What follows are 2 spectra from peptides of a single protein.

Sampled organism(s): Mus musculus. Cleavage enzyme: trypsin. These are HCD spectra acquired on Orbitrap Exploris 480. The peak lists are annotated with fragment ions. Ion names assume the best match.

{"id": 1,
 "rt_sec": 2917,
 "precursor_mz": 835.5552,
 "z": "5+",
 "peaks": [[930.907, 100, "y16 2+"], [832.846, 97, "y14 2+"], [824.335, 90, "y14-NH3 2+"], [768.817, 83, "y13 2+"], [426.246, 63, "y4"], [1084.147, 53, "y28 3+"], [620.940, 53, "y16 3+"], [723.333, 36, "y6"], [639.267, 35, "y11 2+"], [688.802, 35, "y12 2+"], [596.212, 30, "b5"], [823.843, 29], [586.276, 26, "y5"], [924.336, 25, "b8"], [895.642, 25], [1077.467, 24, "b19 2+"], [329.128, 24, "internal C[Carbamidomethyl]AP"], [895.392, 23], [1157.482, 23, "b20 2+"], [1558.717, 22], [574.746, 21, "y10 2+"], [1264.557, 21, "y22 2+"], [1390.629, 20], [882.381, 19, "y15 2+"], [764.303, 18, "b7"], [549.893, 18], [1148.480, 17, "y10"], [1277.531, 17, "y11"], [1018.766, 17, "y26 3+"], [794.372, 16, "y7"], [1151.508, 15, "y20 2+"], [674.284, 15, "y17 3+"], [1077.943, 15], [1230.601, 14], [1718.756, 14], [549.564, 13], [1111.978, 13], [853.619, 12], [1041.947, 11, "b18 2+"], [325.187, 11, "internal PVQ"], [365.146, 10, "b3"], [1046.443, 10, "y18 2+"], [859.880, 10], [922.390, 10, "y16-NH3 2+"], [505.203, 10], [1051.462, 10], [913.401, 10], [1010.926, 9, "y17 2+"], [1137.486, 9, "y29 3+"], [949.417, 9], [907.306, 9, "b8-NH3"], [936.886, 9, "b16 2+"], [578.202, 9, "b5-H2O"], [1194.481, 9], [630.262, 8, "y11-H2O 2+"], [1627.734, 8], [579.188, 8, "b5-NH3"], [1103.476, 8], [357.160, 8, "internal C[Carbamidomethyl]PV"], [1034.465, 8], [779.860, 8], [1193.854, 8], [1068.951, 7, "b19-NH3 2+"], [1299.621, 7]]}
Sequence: YNSC[Carbamidomethyl]APAC[Carbamidomethyl]PVTC[Carbamidomethyl]QHPEPLAC[Carbamidomethyl]PVQC[Carbamidomethyl]VEGC[Carbamidomethyl]HAHC[Carbamidomethyl]PPGR
Assignment confidence: almost certain

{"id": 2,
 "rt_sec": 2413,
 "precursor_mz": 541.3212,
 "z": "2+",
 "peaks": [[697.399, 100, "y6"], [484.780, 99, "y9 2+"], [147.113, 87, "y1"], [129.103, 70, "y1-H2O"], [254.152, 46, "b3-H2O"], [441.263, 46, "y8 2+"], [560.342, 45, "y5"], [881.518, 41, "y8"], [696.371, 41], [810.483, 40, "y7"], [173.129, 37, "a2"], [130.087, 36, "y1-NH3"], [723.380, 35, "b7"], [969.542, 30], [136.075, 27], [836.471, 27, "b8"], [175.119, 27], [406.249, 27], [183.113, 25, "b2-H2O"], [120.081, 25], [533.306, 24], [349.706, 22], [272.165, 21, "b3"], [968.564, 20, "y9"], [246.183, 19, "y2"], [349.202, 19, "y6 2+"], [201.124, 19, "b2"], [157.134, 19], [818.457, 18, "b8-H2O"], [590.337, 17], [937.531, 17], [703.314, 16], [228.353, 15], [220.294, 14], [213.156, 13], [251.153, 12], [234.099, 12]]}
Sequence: LSALHNSLVK
Assignment confidence: almost certain

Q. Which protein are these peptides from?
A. von Willebrand factor (Vwf, Q8CIZ8).